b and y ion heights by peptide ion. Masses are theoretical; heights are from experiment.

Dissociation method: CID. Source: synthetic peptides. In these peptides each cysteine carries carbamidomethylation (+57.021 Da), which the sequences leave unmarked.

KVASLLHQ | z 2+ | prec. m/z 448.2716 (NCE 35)
147.076	17	y1
228.171	10	b2
284.135	24	y2
299.208	3	b3
375.237	31	b7++
384.224	21	y7++
386.240	2	b4
397.219	12	y3
499.324	9	b5
510.303	5	y4
597.336	19	y5
612.408	22	b6
668.373	100	y6
749.467	53	b7
767.441	71	y7

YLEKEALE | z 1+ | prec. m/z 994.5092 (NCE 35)
406.197	3	b3
534.292	4	b4
589.319	6	y5
663.335	16	b5
718.362	8	y6
734.372	29	b6
847.456	100	b7

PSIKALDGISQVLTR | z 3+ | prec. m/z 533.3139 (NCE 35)
175.119	4	y1
185.092	3	b2
244.663	1	y4++
276.167	26	y2
298.176	4	b3
305.700	2	b6++
308.692	4	y5++
352.208	32	y6++
363.213	11	b7++
389.251	100	y3
391.724	4	b8++
408.751	2	y7++
426.271	7	b4
448.266	35	b9++
488.319	83	y4
491.782	17	b10++
494.775	1	y9++
497.308	4	b5
555.811	33	b11++
605.346	45	b12++
610.392	7	b6
616.378	40	y5
650.883	3	y12++
661.888	16	b13++
703.410	96	y6
707.425	13	y13++
712.411	8	b14++
725.419	11	b7
750.941	12	y14++
782.441	20	b8
816.494	1	y7
873.515	6	y8
895.525	43	b9
982.557	5	b10
988.542	2	y9
1110.615	2	b11

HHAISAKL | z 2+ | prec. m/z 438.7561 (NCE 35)
132.102	2	y1
260.197	9	y2
275.125	49	b2
309.161	2	b6++
331.234	3	y3
346.162	6	b3
370.227	100	y7++
373.209	55	b7++
418.266	15	y4
459.246	14	b4
531.350	9	y5
546.278	9	b5
602.387	55	y6
617.315	71	b6
739.446	13	y7
745.410	5	b7

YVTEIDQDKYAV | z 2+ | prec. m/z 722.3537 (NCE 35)
263.139	9	b2
352.187	5	y3
364.187	6	b3
476.243	2	y8++
480.282	7	y4
493.229	11	b4
546.764	2	b9++
591.288	12	y10++
595.309	8	y5
606.313	23	b5
628.296	37	b10++
663.814	100	b11++
838.394	37	y7
849.399	6	b7
951.478	17	y8
964.426	10	b8
1080.521	9	y9
1092.521	25	b9
1181.568	26	y10
1255.584	40	b10
1326.621	16	b11

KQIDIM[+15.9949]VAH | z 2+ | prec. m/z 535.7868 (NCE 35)
156.077	26	y1
227.114	20	y2
257.161	8	b2
293.655	1	y5++
326.182	14	y3
351.168	2	y6++
370.245	13	b3
373.199	5	b6++
422.733	4	b7++
458.252	2	b8++
471.739	17	y8++
473.218	30	y4
485.272	32	b4
586.302	42	y5
598.356	14	b5
701.329	42	y6
745.391	12	b6
814.413	75	y7
844.460	20	b7
915.497	100	b8
942.471	60	y8

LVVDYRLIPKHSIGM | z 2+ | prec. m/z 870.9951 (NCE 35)
320.164	2	y3
498.289	2	y9++
535.324	1	b9++
544.255	14	y5
657.871	27	y11++
667.901	2	b11++
672.350	2	y6
711.417	8	b12++
715.385	4	y12++
746.420	8	b6
764.919	4	y13++
767.959	14	b13++
769.403	55	y7
796.470	24	b14++
814.453	2	y14++
859.504	5	b7
882.487	1	y8
972.588	100	b8
995.571	2	y9
1069.641	2	b9
1151.672	2	y10
1197.735	29	b10
1314.735	3	y11
1334.794	4	b11
1429.762	1	y12
1528.830	1	y13

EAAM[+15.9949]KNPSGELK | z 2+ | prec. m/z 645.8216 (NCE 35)
260.197	32	y2
419.159	11	b4
446.261	11	y4
510.263	32	y9++
516.227	5	b10++
533.293	5	y5
545.782	42	y10++
547.254	5	b5
581.300	42	y11++
630.346	100	y6
661.297	11	b6
744.389	89	y7
872.484	37	y8
1019.519	11	y9
1031.446	32	b10
1144.530	21	b11

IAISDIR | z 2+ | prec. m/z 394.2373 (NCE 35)
175.119	2	y1
185.128	35	b2
288.203	27	y2
298.213	9	b3
302.177	12	y5++
385.245	14	b4
403.230	5	y3
490.262	34	y4
500.271	15	b5
603.346	100	y5
674.383	14	y6

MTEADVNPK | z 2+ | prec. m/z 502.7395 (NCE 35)
229.142	1	y4++
233.095	35	b2
244.166	7	y2
358.208	16	y3
362.138	9	b3
386.695	4	y7++
433.175	10	b4
437.219	18	y8++
457.277	24	y4
548.202	10	b5
572.304	21	y5
643.341	40	y6
647.271	5	b6
761.313	6	b7
772.384	100	y7
858.366	1	b8
873.431	30	y8